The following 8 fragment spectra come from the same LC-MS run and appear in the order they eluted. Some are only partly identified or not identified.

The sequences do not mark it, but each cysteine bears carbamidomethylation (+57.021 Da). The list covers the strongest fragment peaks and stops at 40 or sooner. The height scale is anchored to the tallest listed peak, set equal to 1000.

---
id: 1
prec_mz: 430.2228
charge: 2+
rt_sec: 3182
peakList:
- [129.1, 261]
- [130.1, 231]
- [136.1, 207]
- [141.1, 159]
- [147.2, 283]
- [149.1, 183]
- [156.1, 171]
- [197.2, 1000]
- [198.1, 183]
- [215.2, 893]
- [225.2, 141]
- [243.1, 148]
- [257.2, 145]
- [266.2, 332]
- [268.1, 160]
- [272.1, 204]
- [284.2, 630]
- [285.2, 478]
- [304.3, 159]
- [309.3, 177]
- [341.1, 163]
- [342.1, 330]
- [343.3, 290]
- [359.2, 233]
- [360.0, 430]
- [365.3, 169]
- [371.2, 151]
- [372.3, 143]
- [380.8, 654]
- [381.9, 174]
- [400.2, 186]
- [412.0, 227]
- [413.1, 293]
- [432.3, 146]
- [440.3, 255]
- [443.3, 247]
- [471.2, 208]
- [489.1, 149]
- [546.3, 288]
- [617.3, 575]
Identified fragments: 147.2 y1+ +K, 284.2 y2+ +H, 546.3 y4+ +DF, 617.3 y5+ +A, 309.3 y5++, 243.1 b2+ +EL, 129.1 y1-H2O+, 266.2 y2-H2O+, 225.2 b2-H2O+, 215.2 a2+
Best match: ELADFHK, fairly high
Modified residues: none; Chemical formula: C39H58N10O12; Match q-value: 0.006; Taxon: Saccharomyces cerevisiae

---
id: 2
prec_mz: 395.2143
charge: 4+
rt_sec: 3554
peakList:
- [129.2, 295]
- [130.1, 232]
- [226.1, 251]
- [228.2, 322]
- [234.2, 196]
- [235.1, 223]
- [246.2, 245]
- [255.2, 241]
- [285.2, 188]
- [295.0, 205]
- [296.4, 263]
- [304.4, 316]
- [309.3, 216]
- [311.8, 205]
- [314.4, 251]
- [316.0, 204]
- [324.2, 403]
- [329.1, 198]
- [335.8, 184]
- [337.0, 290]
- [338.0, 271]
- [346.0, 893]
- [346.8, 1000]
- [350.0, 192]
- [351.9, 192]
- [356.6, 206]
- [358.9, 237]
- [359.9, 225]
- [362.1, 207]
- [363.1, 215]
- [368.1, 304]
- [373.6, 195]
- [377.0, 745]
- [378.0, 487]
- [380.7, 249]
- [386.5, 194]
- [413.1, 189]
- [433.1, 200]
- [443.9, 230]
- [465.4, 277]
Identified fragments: nothing assigned
Best match: none found

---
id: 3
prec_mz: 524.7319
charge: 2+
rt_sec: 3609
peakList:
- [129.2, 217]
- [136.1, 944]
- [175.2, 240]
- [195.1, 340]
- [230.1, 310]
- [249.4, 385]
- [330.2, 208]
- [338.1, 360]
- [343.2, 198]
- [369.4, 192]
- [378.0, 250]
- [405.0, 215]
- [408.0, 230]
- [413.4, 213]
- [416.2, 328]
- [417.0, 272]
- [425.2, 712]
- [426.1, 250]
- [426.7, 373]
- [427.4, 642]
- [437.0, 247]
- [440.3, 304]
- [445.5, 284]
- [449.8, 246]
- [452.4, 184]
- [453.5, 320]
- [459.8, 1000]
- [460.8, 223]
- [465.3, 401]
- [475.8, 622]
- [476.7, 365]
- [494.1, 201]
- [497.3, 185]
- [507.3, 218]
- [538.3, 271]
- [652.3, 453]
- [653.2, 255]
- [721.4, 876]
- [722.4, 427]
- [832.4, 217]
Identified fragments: 175.2 y1+ +R, 338.1 y2+ +Y, 425.2 y3+ +S, 538.3 y4+ +L, 652.3 y5+ +N, 230.1 b2+ +TQ, 721.4 y6-H3PO4+, 494.1 b4-NH3+, 475.8 precursor-H3PO4++, 136.1 immonium Y, 426.1 y3+ iso1, 653.2 y5+ iso1, 722.4 y6-H3PO4+ iso1
Best match: TQS[Phospho]NLSYR, medium; or T[Phospho]QSNLSYR, very low
The fragments leave the site open.
Taxon: Saccharomyces cerevisiae

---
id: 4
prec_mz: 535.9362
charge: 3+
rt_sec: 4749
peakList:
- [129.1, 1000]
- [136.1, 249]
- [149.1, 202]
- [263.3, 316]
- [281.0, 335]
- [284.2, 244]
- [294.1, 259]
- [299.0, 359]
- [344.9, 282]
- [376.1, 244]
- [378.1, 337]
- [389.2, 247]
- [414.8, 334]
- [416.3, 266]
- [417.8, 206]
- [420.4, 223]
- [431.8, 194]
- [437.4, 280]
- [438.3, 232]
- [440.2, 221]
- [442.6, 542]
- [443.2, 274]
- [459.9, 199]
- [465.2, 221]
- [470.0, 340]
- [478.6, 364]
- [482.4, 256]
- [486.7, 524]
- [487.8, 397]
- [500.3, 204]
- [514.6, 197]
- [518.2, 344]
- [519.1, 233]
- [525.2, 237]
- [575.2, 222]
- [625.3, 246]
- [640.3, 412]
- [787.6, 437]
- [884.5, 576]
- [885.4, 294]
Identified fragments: 525.2 y4+, 640.3 y5+ +D, 787.6 y6+ +F, 884.5 y7+ +P, 442.6 y7++, 478.6 y8++ +A, 440.2 b4-H3PO4+, 263.3 y6+++ or y4++, 885.4 y7+ iso1
Best match: LKES[Phospho]LAPFDNHVR, fairly high
Modified residues: phosphorylation on S4; Chemical formula: C68H109N20O23P; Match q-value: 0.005; Taxon: Saccharomyces cerevisiae

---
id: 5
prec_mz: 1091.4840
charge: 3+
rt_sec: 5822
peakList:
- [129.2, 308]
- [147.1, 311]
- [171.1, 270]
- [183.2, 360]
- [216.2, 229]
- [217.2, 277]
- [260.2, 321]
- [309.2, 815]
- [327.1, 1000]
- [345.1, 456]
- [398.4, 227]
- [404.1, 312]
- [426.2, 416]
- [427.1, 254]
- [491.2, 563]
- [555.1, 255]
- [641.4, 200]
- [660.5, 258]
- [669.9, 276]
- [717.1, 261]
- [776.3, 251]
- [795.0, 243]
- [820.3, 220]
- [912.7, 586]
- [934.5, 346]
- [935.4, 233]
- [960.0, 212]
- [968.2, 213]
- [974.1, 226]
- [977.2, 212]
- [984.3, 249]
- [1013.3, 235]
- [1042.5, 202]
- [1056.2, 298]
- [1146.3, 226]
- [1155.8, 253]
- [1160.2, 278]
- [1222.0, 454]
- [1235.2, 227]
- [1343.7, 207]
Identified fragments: nothing assigned
Best match: not identified

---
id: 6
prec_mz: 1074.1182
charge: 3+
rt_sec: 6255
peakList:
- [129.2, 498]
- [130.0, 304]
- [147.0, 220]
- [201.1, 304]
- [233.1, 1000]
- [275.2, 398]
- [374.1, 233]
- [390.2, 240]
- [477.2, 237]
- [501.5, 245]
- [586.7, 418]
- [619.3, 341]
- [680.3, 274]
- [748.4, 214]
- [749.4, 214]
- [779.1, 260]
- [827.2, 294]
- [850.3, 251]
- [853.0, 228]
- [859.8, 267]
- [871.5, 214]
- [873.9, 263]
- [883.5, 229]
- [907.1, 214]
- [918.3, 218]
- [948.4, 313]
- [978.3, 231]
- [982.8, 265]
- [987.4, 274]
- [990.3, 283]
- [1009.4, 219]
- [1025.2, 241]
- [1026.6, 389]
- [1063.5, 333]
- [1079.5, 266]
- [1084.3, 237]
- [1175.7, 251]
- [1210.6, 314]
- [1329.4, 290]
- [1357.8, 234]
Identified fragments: nothing assigned
Best match: unassigned

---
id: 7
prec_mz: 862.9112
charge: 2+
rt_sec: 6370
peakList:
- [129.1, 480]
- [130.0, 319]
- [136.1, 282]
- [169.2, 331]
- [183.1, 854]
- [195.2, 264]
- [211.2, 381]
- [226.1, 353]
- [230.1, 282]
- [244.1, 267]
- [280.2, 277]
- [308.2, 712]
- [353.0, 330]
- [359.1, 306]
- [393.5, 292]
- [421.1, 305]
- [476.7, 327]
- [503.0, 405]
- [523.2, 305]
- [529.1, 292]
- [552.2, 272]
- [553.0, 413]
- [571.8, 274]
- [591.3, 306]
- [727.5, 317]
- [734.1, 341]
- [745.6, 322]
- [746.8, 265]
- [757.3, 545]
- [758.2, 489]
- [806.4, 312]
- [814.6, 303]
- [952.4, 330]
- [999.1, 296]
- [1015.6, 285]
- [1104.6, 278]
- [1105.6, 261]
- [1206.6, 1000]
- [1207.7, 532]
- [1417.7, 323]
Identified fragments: 523.2 y4+, 1417.7 y12+, 806.4 y14++ +PP, 211.2 b2+ +LP, 308.2 b3+ +P, 421.1 b4+ +L, 244.1 y2-H2O+, 1206.6 y11-H3PO4+, 1104.6 b11-H3PO4+, 183.1 a2+, 280.2 a3+, 1207.7 y11-H3PO4+ iso1
Best match: LPPLPTTSNS[Phospho]NFNSR, low; or LPPLPTTS[Phospho]NSNFNSR, very low; or LPPLPTTSNSNFNS[Phospho]R, very low; or LPPLPTT[Phospho]SNSNFNSR, very low
The fragments leave the site open.
Taxon: Saccharomyces cerevisiae

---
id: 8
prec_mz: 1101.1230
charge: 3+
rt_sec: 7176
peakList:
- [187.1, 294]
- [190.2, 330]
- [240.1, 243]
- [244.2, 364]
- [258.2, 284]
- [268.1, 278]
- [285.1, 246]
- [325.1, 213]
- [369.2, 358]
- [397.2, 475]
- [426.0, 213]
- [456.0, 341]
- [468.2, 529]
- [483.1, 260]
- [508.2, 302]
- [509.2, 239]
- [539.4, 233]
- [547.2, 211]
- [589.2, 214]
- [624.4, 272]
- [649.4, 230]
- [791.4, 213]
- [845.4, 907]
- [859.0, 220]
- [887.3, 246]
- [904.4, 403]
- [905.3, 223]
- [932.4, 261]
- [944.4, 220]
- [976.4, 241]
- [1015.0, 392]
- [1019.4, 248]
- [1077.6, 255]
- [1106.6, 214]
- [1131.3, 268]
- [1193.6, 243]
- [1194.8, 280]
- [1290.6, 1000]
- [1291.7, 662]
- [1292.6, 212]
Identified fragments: nothing assigned
Best match: no peptide assigned

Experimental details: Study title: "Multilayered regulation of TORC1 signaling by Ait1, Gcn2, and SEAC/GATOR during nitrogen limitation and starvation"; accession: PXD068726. organism=Saccharomyces cerevisiae. The study examines how the TORC1 regulators Ait1, Gcn2 and SEAC/GATOR tune TORC1 signalling in budding yeast as cells shift from glutamine to proline medium and then to complete nitrogen starvation. Phosphoproteomics, with total protein measured from the enrichment flow-through, is compared across mutant strains and nitrogen conditions. The proteins were cleaved with trypsin. Data acquired on Orbitrap Fusion Lumos. Fragments were measured at unit resolution, so match them within 0.5 m/z.